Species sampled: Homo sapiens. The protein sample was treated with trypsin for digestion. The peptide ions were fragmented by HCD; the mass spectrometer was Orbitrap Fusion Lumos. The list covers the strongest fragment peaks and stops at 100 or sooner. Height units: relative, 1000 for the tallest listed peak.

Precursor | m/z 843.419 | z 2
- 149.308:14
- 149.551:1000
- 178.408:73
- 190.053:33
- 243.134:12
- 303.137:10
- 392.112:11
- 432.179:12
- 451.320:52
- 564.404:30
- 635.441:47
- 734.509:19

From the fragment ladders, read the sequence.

Precursor (2+) at m/z 843.419: neutral mass 1684.823 Da.

The y series goes from the C-terminus, and its starting value is water plus a proton (19.018):
y1 451.320: +432.302 = K(+304.21)
y2 564.404: +113.084 = L/I
y3 635.441: +71.037 = A
y4 734.509: +99.068 = V
What remains between the final y ion and the whole peptide (MH+)? 951.32 = a stretch of undetermined residues

b ladder (N-terminus first), start = proton (1.007):
b1 190.053: +189.046 = M(+15.99) with the terminal +42.01
b2 303.137: +113.084 = L/I
b3 432.179: +129.042 = E

From b 432.179, y 734.509 and the neutral mass: 520.15 = a stretch of undetermined residues

What the steps support is [Acetyl]-M[Oxidation]LE[520.15]VALK[TMTpro]; they leave the rest open. Any L could be I.

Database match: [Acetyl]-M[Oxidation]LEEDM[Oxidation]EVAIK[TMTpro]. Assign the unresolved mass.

- EDM[Oxidation]E: calculated 520.148, observed 520.15
Calculated mass 1684.822 Da; observed 1684.823 Da.

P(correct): 99%
Identified fragments: b(1) at 190.05, b(2) at 303.14, b(3) at 432.18, y(1) at 451.32, y(2) at 564.40, y(3) at 635.44, y(4) at 734.51